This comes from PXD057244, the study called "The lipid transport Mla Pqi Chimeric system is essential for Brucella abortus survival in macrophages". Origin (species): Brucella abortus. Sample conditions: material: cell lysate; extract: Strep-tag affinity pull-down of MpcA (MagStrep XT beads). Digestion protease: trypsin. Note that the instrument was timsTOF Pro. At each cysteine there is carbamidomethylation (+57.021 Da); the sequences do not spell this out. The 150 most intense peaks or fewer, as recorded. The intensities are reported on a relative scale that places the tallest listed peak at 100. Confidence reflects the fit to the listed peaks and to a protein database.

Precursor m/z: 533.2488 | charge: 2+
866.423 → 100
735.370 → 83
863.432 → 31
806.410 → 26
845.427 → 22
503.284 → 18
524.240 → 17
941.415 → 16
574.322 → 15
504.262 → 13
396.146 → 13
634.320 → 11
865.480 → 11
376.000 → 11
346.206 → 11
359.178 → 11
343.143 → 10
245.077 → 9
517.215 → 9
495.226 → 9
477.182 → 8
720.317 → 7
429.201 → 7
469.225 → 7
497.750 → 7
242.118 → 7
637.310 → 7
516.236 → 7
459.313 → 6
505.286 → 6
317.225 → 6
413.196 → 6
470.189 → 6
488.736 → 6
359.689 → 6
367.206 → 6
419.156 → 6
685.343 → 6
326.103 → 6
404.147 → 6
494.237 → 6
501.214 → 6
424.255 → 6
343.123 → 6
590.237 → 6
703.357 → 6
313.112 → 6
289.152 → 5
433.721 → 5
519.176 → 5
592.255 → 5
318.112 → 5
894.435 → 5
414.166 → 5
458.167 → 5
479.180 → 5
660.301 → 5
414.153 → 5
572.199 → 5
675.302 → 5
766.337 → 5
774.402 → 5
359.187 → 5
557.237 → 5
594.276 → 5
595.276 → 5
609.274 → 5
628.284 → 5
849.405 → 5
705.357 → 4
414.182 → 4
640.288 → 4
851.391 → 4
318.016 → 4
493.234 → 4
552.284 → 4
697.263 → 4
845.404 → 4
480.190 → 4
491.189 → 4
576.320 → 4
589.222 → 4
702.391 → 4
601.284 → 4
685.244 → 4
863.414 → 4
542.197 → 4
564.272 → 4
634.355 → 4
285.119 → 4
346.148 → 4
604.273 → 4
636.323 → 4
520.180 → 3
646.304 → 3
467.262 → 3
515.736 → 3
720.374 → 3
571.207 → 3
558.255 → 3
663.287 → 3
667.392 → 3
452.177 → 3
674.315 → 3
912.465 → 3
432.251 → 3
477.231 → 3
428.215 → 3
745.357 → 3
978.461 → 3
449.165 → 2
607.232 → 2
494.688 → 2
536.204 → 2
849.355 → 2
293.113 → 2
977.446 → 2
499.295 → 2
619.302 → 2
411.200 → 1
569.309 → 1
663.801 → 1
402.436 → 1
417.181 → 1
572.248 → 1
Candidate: SDGATMADVAK 0.99
Chemical formula: C42H72N12O18S
Calculated monoisotopic mass: 1064.4808 Da
Mass error: +2.1 ppm
Intensity explained: 26%
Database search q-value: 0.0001
Organism: Brucella abortus
Neutral mass: 1064.483 Da
Order not fixed by the main ion series: D8-K11
Fragment matches: 432.251 = y4+, 503.284 = y5+, 634.320 = y6+, 735.370 = y7+, 806.410 = y8+, 863.432 = y9+, 978.461 = y10+, 359.187 = y7-H2O++, 845.427 = y9-H2O+, 313.112 = b4-H2O+, 414.166 = b5-H2O+, 524.240 = p-H2O++, 318.112 = int MAD, 417.181 = int MADV